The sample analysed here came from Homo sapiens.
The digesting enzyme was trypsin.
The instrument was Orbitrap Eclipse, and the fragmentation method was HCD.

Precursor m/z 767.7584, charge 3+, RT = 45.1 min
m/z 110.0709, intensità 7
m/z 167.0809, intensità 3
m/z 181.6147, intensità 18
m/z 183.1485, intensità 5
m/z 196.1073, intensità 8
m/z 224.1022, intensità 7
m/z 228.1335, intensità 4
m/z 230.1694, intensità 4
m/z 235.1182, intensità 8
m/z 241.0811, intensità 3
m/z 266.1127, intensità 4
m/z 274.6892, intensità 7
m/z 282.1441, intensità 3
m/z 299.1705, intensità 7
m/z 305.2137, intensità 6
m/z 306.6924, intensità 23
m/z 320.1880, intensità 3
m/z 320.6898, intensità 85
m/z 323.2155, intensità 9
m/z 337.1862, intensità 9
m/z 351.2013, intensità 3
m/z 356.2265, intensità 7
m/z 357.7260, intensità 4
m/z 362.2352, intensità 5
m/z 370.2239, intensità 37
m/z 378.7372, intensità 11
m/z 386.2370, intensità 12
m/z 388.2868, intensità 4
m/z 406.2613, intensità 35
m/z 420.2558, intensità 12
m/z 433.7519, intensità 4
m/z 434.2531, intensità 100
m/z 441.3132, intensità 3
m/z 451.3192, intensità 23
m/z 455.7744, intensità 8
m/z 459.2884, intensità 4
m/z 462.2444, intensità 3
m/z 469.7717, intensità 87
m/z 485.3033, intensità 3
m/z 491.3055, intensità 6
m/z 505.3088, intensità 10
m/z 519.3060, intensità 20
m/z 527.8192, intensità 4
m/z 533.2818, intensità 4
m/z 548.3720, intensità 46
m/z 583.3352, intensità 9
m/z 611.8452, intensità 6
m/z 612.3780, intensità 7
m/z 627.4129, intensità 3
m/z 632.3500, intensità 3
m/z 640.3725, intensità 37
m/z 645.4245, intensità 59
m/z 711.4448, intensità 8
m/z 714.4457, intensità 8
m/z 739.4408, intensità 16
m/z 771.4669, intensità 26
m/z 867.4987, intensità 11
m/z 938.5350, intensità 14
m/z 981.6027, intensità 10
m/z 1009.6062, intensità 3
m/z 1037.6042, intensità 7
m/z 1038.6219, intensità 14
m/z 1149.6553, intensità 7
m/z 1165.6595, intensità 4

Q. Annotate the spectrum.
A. b5^2 (434.2531); b6^2 (469.7717); b3^2 (320.6898); y3 (645.4245); y2 (548.3720); b4^2 (370.2239); b3 (640.3725); b1 (406.2613); y5-H3PO4 (771.4669); y1 (451.3192); b7^2 (519.3060); b4 (739.4408); y8-H3PO4 (1038.6219); b6 (938.5350); y5-H3PO4^2 (386.2370); b5 (867.4987); y7-H3PO4 (981.6027); b8^2 (583.3352); y3^2 (323.2155); y4-H3PO4 (714.4457); a4 (711.4448); PH internal (235.1182); y2^2 (274.6892); b7 (1037.6042); H immonium (110.0709); VQA internal (299.1705); a3 (612.3780); intact tag (305.2137); y7-H3PO4^2 (491.3055); b9^2 (611.8452); PHVQA internal (533.2818); b8 (1165.6595); VQ internal (228.1335); y4-H3PO4^2 (357.7260); PHVQ internal (462.2444); a7 (1009.6062); b2-H2O (485.3033); PHVQAV internal (632.3500); y3-H2O (627.4129)

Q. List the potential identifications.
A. (tmtpro)-TPHVQAVQGPLGS(ph)PPK(tmtpro) [0.99]

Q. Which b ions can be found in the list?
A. b1, b3, b4, b5, b6, b7, b8 and b9.

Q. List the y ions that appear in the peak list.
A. y1, y2 and y3.